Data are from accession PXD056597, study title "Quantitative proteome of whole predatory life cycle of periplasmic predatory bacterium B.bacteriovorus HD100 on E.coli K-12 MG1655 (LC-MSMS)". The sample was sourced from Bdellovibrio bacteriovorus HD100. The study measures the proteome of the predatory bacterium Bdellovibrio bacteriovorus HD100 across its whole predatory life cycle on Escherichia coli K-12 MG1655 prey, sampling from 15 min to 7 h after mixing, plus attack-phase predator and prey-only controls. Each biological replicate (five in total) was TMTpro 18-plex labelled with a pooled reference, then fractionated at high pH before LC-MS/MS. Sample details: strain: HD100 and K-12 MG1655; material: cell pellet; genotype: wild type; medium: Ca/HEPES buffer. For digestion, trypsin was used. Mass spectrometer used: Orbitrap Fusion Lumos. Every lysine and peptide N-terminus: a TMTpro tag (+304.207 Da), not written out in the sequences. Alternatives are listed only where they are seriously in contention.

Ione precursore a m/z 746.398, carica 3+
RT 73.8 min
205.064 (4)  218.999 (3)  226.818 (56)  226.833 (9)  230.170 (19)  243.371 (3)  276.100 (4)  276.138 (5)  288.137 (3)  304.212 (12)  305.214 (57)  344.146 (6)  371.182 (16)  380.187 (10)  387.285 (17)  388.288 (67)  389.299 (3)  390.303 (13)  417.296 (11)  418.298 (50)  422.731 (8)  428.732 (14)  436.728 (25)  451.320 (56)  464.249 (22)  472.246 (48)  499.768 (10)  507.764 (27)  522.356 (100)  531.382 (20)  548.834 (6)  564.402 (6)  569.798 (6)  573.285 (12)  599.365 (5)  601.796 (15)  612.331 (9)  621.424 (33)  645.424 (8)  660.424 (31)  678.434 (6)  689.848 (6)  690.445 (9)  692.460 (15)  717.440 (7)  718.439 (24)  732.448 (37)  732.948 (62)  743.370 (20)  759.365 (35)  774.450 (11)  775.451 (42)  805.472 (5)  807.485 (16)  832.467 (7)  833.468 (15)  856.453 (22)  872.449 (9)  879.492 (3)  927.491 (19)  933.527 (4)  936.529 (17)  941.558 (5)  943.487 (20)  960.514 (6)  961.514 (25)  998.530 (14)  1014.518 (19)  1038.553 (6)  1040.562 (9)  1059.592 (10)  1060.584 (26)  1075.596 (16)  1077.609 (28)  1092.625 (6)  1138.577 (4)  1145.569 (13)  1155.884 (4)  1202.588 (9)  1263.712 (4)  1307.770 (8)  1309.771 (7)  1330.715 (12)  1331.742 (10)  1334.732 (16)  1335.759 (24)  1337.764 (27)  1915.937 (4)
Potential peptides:
  YGSM(+15.99)IAAMGVEDAVAK (70%)
  YGSM(+15.99)LAAMGVEDAVAK (20%)
  YGSMIAAM(+15.99)GVEDAVAK (5%)
Precursor neutral mass: 2236.172 Da
Peaks accounted for (best match): y1 451.320, y2 522.356, y3 621.424, y4 692.460, y5 807.485, y6 936.529, y8 1092.625, b3 612.331, b4 759.365, b5 872.449, b6 943.487, b7 1014.518, b8 1145.569, b9 1202.588, y8-NH3 1075.596, b6-CH4SO 879.492, MGV internal 288.137, VED internal 344.146, intact tag 305.214